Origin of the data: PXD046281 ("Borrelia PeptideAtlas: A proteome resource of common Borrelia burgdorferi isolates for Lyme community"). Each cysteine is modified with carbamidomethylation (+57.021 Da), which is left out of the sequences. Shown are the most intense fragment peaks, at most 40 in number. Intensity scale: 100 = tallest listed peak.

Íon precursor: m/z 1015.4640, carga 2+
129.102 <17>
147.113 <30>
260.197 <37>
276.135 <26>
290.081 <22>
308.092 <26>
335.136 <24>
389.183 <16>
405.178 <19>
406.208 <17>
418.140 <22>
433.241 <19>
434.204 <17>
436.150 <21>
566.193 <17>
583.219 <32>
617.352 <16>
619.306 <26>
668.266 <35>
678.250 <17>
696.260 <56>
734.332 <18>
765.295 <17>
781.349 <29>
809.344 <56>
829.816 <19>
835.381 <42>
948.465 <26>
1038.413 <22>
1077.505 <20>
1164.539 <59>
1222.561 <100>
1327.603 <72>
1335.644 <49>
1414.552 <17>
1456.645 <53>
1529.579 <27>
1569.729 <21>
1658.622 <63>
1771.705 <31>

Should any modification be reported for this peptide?
Yes, list deamidation on Q10.

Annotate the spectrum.
mz,ion
129.102,y1-H2O
147.113,y1
433.241,y4
619.306,y6
734.332,y7
835.381,y8
948.465,y9
1077.505,y10
1164.539,y11
1327.603,y12
1456.645,y13
1569.729,y14

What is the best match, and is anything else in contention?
{"SNGTTLEYSQ(+0.98)ITDADNATK": 0.99}

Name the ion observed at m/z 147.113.
m/z 147.113 corresponds to y1, i.e. the last residue (K), charge 1+.

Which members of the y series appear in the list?
y1, y4, y6, y7, y8, y9, y10, y11, y12, y13 and y14.